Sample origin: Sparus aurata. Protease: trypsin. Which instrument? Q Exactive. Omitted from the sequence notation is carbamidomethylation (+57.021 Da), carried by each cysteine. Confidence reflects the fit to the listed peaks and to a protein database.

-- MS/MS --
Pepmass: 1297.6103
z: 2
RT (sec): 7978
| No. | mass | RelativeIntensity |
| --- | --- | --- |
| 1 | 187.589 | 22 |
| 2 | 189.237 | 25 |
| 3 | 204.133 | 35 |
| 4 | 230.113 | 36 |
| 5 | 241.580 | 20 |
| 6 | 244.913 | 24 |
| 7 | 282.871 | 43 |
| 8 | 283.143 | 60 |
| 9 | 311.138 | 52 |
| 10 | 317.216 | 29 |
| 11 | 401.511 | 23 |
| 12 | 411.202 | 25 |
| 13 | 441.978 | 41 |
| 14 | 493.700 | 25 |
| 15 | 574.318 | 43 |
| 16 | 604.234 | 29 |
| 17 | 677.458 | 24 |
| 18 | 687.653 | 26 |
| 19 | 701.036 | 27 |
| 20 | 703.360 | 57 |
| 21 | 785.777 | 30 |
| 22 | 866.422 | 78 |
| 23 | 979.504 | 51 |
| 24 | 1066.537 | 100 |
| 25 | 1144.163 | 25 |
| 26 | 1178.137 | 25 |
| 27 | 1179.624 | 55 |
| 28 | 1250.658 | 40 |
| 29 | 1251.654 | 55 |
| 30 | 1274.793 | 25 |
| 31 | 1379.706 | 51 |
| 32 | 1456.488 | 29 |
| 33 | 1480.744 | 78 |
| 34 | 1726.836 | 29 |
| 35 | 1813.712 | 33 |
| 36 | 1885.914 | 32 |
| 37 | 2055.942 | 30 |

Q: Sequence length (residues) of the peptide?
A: Its length is 23 residues.

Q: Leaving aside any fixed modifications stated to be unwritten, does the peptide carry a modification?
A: No reportable modification.

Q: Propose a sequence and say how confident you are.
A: {"YFTQGNSANMTEALSLYEEQLGK": "99%"}

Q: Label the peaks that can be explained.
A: y2 = 204.133; int TQ = 230.113; a2 = 283.143; b2 = 311.138; y3 = 317.216; y5 = 574.318; y6 = 703.360; y7 = 866.422; y8 = 979.504; y9 = 1066.537; y10 = 1179.624; y11 = 1250.658; y11 isotope = 1251.654; y12 = 1379.706; y13 = 1480.744